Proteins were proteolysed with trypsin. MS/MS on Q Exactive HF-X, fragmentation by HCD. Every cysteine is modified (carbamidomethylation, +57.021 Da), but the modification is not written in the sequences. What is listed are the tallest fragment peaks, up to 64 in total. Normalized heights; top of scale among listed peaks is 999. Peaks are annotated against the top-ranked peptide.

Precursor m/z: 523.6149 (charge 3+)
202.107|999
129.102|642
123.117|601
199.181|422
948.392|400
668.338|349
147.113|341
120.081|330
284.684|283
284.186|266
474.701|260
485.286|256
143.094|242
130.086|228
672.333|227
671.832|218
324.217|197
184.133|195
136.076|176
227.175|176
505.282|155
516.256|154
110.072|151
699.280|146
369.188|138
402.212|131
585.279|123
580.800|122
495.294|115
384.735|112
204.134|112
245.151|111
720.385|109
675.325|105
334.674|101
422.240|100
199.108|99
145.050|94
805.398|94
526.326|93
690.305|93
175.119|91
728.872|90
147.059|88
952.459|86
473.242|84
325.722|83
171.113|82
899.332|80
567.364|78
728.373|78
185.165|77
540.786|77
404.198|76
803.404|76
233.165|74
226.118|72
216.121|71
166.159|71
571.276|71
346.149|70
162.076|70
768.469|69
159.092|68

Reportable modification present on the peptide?
None to report.

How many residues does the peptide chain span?
The peptide is 13 residues long.

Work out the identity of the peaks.
| m/z | ion |
|---|---|
| 147.113 | y1+ +K |
| 204.134 | y2+ +G |
| 668.338 | y6+ |
| 334.674 | y6++ |
| 805.398 | y7+ +H |
| 952.459 | y8+ +F |
| 540.786 | y9++ +K |
| 671.832 | y11++ +FD |
| 728.373 | y12++ +L |
| 227.175 | b2+ +IL |
| 129.102 | y1-H2O+ |
| 130.086 | y1-NH3+ |
| 199.181 | a2+ |
| 110.072 | immonium H |
| 120.081 | immonium F |
| 136.076 | immonium Y |
| 672.333 | y11++ 13C |
| 728.872 | y12++ 13C |

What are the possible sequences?
ILFDKFHPGYFGK, probability 99%

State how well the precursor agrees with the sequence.
Computed m/z 523.6135, giving +2.6 ppm error.

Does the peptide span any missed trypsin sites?
1 in total, after K5.